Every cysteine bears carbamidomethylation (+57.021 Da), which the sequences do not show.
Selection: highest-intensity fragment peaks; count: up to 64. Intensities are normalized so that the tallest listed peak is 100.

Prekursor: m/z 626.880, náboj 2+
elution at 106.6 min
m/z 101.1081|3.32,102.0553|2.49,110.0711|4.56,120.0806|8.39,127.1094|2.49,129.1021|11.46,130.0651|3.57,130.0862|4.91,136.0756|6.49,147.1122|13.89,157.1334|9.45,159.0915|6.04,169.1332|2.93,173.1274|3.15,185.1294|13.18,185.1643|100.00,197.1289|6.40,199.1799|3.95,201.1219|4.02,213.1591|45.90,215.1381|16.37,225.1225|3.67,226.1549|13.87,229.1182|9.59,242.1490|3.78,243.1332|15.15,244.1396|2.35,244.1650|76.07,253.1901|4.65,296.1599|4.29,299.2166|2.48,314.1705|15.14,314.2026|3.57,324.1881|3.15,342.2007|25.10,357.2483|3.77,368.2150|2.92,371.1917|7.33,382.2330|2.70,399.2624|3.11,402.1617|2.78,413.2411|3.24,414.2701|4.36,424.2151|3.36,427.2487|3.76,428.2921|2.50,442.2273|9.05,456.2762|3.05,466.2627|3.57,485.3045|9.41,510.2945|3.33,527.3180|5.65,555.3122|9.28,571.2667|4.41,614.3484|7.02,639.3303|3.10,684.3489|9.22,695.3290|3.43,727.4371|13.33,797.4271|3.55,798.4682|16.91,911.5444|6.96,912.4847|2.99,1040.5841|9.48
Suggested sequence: LVELALEAGIPK, probability 0.99
Elemental formula: C58H101N13O17; Theoretical neutral mass: 1251.7438 Da; Intensity explained: 76%; Backbone bonds with an ion: 10 of 11; Precursor neutral mass: 1251.745 Da; Order taken from the database: L1-V2
Peak labels:
m/z 101.1081|3.32 (imm K),102.0553|2.49 (imm E),110.0711|4.56 (n/a),120.0806|8.39 (n/a),127.1094|2.49 (n/a),129.1021|11.46 (y1-H2O),130.0651|3.57 (n/a),130.0862|4.91 (y1-NH3),136.0756|6.49 (n/a),147.1122|13.89 (y1),157.1334|9.45 (int LA-CO),159.0915|6.04 (n/a),169.1332|2.93 (n/a),173.1274|3.15 (n/a),185.1294|13.18 (int LA),185.1643|100.00 (a2),197.1289|6.40 (n/a),199.1799|3.95 (n/a),201.1219|4.02 (int VE-CO),213.1591|45.90 (b2),215.1381|16.37 (int EL-CO),225.1225|3.67 (int EL-H2O),226.1549|13.87 (y2-H2O),229.1182|9.59 (int VE),242.1490|3.78 (int AGI),243.1332|15.15 (int EL),244.1396|2.35 (n/a),244.1650|76.07 (y2),253.1901|4.65 (n/a),296.1599|4.29 (int ELA-H2O),299.2166|2.48 (n/a),314.1705|15.14 (int ELA),314.2026|3.57 (a3),324.1881|3.15 (b3-H2O),342.2007|25.10 (b3),357.2483|3.77 (y3),368.2150|2.92 (n/a),371.1917|7.33 (int LEAG),382.2330|2.70 (n/a),399.2624|3.11 (n/a),402.1617|2.78 (n/a),413.2411|3.24 (int VELA),414.2701|4.36 (y4),424.2151|3.36 (n/a),427.2487|3.76 (n/a),428.2921|2.50 (n/a),442.2273|9.05 (n/a),456.2762|3.05 (y9++),466.2627|3.57 (n/a),485.3045|9.41 (y5),510.2945|3.33 (n/a),527.3180|5.65 (n/a),555.3122|9.28 (n/a),571.2667|4.41 (n/a),614.3484|7.02 (y6),639.3303|3.10 (n/a),684.3489|9.22 (n/a),695.3290|3.43 (n/a),727.4371|13.33 (y7),797.4271|3.55 (n/a),798.4682|16.91 (y8),911.5444|6.96 (y9),912.4847|2.99 (n/a),1040.5841|9.48 (n/a)

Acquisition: Proteins were proteolysed with trypsin. Fragmentation by HCD; spectra measured on Q Exactive.